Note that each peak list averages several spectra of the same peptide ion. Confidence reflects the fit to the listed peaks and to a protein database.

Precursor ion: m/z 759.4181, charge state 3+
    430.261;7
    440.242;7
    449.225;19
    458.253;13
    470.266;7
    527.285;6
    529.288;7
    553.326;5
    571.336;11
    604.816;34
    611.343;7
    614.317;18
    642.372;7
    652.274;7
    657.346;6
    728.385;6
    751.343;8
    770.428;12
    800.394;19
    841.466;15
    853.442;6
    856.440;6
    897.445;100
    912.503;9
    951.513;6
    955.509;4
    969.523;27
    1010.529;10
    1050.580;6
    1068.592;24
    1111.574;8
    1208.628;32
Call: IGSSLIAQAAGVPTLPWSGSHVK
Certainty: confident, 99%
Competing matches: n/a
Elemental formula: C103H166N28O30 | Share of listed intensity explained: 91%
Fragment matches: y4 (470.27); y5 (527.29); y6 (614.32); y7 (800.39); y8 (897.45); y8++ (449.23); y9 (1010.53); y10 (1111.57); y11 (1208.63); y11++ (604.82); y17++ (853.44); b5 (458.25); b6 (571.34); b7 (642.37); b8 (770.43); b9 (841.47); b10 (912.50); b11 (969.52); b12 (1068.59); b5-H2O (440.24); b6-H2O (553.33); b11-H2O (951.51); b12-H2O (1050.58); a5 (430.26); int(PWSGSH) (652.27)

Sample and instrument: organism=Zea mays. Note that fragmentation was by CID.